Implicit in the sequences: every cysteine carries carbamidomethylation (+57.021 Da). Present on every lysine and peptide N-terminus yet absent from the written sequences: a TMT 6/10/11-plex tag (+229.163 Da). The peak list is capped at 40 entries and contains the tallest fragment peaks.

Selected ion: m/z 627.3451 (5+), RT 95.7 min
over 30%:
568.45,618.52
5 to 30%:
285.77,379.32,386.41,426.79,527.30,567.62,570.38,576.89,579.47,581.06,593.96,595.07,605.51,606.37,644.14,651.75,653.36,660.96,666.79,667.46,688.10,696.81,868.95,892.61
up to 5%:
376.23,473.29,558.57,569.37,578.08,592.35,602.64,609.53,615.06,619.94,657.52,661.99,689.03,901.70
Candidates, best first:
#1 YDIPATAATATSPTPNPVPSVPANPPK (low, 60%)
Labelled peaks: [(285.77, "y3(2+)"), (376.23, "y1"), (426.79, "y6(2+)"), (473.29, "y2"), (568.45, "y9(2+)"), (570.38, "y3"), (892.61, "b16-H2O(2+)"), (901.70, "b16(2+)")]

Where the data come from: Material from Homo sapiens was analysed. Conditions of this sample: fraction: 5. Digestion protease: trypsin. MS instrument: Orbitrap Fusion Lumos | fragmentation: CID. Low-resolution MS/MS; allow 0.5 m/z on fragment masses.